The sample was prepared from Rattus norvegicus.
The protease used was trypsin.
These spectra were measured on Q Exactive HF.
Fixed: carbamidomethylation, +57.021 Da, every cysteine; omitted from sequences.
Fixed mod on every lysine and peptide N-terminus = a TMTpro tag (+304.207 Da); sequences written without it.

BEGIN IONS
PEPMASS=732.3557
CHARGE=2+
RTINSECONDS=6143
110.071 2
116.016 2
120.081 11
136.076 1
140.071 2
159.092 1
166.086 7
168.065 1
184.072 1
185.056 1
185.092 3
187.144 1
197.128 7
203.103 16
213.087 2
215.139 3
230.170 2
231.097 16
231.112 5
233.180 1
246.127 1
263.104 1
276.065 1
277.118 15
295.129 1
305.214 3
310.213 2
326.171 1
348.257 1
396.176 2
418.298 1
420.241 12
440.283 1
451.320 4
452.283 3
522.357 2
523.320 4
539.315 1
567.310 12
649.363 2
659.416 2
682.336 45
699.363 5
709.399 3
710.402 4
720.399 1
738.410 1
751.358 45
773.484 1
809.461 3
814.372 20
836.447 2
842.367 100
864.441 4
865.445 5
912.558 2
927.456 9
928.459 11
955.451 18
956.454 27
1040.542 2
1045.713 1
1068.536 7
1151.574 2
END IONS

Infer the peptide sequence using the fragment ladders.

Neutral precursor mass: 1462.697 Da, from m/z 732.3557 at charge 2+.

Beginning at water plus a proton (19.018), read the y ions from the C-terminus:
y1 166.086: +147.068 = F
y2 295.129: +129.043 = E
y3 396.176: +101.047 = T
Taking the last y ion from MH+ leaves 1067.53 = an unassigned stretch

b series, reading in from the N-terminus, initial value a proton (1.007):
b1 420.241: +419.234 = D with the terminal +304.21
b2 567.310: +147.069 = F
b3 682.336: +115.026 = D
b4 842.367: +160.031 = C(+57.02)
b5 955.451: +113.084 = L/I
b6 1068.536: +113.085 = L/I
From: last b ion; to: whole peptide (MH+ - H2O); difference: 377.16 = an unassigned stretch

The peptide assignment is DFDCIITEF, for which the calculated mass is 1462.697 Da. The masses do not tell L from I, so that choice is not read from the ladders.

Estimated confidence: secure
Fragment annotation:
- imm F, 120.081
- y1, 166.086
- internal IT-CO, 187.144
- internal IT-H2O, 197.128
- internal TE-CO, 203.103
- internal TE-H2O, 213.087
- internal IT, 215.139
- internal TE, 231.097
- internal FD, 263.104
- internal DC, 276.065
- y2-H2O, 277.118
- y2, 295.129
- whole tag, 305.214
- y3, 396.176
- b1, 420.241
- a2, 539.315
- b2, 567.310
- b3, 682.336
- a4, 814.372
- b4, 842.367
- a5, 927.456
- b5, 955.451
- a6, 1040.542
- b6, 1068.536
- b7-H2O, 1151.574